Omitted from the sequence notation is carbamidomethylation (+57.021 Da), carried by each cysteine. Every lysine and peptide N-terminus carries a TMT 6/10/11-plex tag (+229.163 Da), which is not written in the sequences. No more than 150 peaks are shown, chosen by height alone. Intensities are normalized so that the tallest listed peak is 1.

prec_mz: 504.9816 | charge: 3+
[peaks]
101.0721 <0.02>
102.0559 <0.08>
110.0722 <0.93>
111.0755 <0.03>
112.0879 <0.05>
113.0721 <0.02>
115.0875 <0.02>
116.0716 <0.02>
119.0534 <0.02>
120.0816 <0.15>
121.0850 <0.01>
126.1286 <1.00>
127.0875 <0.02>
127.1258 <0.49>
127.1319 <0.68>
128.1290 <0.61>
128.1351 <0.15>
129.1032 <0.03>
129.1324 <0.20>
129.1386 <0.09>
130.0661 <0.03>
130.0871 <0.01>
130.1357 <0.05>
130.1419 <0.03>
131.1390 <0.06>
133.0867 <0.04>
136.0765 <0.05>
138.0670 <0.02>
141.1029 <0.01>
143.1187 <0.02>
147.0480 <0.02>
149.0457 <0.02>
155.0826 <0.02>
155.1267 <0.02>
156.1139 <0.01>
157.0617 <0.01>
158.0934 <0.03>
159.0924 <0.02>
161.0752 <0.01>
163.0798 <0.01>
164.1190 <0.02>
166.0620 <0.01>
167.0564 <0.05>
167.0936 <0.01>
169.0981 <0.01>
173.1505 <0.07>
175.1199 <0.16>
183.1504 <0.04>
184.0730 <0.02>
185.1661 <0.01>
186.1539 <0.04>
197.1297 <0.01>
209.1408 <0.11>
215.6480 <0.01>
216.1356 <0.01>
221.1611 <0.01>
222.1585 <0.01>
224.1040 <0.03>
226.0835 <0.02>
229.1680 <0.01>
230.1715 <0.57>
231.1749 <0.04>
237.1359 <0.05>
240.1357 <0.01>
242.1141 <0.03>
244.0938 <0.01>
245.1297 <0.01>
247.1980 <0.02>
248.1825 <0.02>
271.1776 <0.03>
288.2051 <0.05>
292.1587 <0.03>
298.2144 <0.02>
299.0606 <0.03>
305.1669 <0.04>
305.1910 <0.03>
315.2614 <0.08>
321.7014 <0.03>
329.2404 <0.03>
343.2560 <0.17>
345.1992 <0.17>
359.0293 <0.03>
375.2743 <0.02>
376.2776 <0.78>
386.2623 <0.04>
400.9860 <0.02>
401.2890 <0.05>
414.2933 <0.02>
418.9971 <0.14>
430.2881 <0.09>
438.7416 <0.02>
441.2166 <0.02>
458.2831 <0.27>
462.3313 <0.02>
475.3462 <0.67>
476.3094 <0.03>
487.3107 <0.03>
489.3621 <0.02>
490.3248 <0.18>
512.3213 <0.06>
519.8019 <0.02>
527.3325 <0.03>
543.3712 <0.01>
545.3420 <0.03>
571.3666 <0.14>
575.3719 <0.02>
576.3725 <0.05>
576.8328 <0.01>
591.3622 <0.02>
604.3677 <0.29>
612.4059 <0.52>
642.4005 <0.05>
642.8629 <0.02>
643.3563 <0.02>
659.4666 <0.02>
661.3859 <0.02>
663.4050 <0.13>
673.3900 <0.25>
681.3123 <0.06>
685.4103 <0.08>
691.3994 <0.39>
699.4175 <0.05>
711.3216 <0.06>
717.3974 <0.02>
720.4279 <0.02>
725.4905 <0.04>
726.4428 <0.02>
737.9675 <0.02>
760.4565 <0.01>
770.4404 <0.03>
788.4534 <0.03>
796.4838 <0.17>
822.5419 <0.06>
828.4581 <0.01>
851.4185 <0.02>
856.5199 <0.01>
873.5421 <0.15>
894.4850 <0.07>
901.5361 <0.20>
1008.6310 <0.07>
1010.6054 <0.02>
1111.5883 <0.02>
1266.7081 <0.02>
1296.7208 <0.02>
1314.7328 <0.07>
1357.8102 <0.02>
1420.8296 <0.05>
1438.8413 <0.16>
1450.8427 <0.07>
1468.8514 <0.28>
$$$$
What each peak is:
mz,ion
110.07,imm. H
111.08,imm. H iso1
120.08,imm. F
121.09,imm. F iso1
126.13,reporter ion
127.13,reporter ion
127.13,reporter ion
128.13,reporter ion
128.14,reporter ion
129.13,reporter ion
129.14,reporter ion
130.14,reporter ion
130.14,reporter ion
131.14,reporter ion
209.14,HV-CO internal
230.17,whole tag
231.17,whole tag iso1
237.14,HV internal
315.26,a(1)
343.26,b(1)
376.28,y(1)
462.33,a(2)
475.35,y(2)
490.32,b(2)
519.80,b(7)++
576.37,a(3)
604.37,b(3)
612.41,y(3)
663.41,a(4)
673.39,b(4)-H2O
691.40,b(4)
725.49,y(4)
760.46,a(5)
770.44,b(5)-H2O
788.45,b(5)
822.54,y(5)
873.54,a(6)
901.54,b(6)
Call: LFNSPLHVK
Confidence in the match: 99%
Other possibilities: none
Modified residues: only the fixed ones; Theoretical neutral mass: 1511.9230 Da; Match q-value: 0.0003; From protein: sn-glycerol-3-phosphate-binding periplasmic protein UgpB (ugpB, Q0K995); Position in protein: 225-233; Species: Cupriavidus necator; Precursor neutral mass: 1511.923 Da; Peptide ends: one end was not made by the enzyme

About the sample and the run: Sampled organism(s): Cupriavidus necator H16. Protease used: trypsin. Instrument | Q Exactive. Fragments with a clear isotope pattern were recalculated as singly charged ions.